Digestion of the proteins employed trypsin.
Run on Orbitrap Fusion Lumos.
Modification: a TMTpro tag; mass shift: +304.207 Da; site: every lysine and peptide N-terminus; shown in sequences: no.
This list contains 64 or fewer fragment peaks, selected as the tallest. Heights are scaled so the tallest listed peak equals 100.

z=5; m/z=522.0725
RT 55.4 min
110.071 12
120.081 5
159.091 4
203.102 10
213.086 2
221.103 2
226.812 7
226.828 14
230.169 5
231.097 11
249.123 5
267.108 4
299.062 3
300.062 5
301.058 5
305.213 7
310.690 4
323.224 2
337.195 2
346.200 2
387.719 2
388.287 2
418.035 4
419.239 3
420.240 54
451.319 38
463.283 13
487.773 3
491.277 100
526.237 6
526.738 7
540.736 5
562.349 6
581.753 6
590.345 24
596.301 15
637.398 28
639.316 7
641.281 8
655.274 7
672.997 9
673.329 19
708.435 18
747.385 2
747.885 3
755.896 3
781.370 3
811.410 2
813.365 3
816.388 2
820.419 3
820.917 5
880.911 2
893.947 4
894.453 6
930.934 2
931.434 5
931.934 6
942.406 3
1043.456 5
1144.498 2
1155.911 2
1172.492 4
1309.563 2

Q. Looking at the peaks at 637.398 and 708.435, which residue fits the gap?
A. Difference 71.037, in line with alanine (A) (residue mass 71.037).

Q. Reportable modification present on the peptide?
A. No, none.

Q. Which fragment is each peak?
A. 451.319 = y1, 637.398 = y2, 708.435 = y3, 487.773 = y5 2+, 755.896 = y9 2+, 820.419 = y10 2+, 893.947 = y11 2+, 596.301 = y11 3+, 639.316 = y12 3+, 672.997 = y13 3+, 420.240 = b1, 491.277 = b2, 590.345 = b3, 310.690 = y2-NH3 2+, 747.385 = y9-NH3 2+, 811.410 = y10-H2O 2+, 463.283 = a2, 562.349 = a3, 203.102 = internal TE-CO, 213.086 = internal TE-H2O, 231.097 = internal TE, 267.108 = internal EH, 110.071 = imm H, 120.081 = imm F, 159.091 = imm W, 305.213 = cleaved tag, 673.329 = y13 3+ isotope, 747.885 = y9-NH3 2+ isotope, 820.917 = y10 2+ isotope, 894.453 = y11 2+ isotope

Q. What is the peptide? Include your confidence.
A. DAVTEFEQHRDEHAWK (99%)

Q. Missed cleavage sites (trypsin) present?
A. The count is 1, after R10.

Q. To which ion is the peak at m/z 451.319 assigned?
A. You are looking at y1 at m/z 451.319, which corresponds to the last residue (K), charge 1+.